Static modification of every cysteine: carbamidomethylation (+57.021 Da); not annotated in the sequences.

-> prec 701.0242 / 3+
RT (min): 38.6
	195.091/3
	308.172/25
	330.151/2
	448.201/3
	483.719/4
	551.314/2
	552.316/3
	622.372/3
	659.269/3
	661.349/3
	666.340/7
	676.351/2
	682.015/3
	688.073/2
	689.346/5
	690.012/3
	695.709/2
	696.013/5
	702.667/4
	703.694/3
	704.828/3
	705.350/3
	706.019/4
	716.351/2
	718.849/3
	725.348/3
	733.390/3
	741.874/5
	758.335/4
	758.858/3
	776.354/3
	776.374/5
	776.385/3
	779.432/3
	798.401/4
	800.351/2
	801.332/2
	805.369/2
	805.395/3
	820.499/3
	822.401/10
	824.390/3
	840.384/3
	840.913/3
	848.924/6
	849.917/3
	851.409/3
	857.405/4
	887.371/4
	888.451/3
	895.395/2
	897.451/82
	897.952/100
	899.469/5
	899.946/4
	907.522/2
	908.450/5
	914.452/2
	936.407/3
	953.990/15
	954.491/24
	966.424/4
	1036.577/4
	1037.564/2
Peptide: GHIPTMEEAVEKLDYLQK
Match probability: 99%
Competing matches: none in contention
PTMs: none
Calculated monoisotopic mass: 2100.0561 Da
Share of listed intensity explained: 68%
Cleavages seen: 13 of 17
Precursor neutral mass: 2100.051 Da
Order not shown by the fragments: M6-E8, L16-K18
Fragment matches: b2 = 195.09, b3 = 308.17, b8(2+) = 448.20, b9(2+) = 483.72, y4 = 551.31, int(PTMEEA) = 659.27, y5 = 666.34, y17(3+) = 682.02, y6 = 779.43, y13(2+) = 798.40, y14(2+) = 848.92, b15(2+) = 857.41, y15-18(2+) = 888.45, b8 = 895.40, y15(2+) = 897.45, y15(2+) M+1 = 897.95, y7 = 907.52, y16(2+) = 953.99, y16(2+) M+1 = 954.49, b9 = 966.42, y8 = 1036.58

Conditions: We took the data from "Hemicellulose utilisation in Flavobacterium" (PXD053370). The origin of the sample is Flavobacterium sp. F52. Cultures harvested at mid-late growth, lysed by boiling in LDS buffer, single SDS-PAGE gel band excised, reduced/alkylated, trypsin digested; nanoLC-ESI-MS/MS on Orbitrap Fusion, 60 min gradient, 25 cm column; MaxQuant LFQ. Digest: trypsin. Spectra were acquired on Orbitrap Fusion.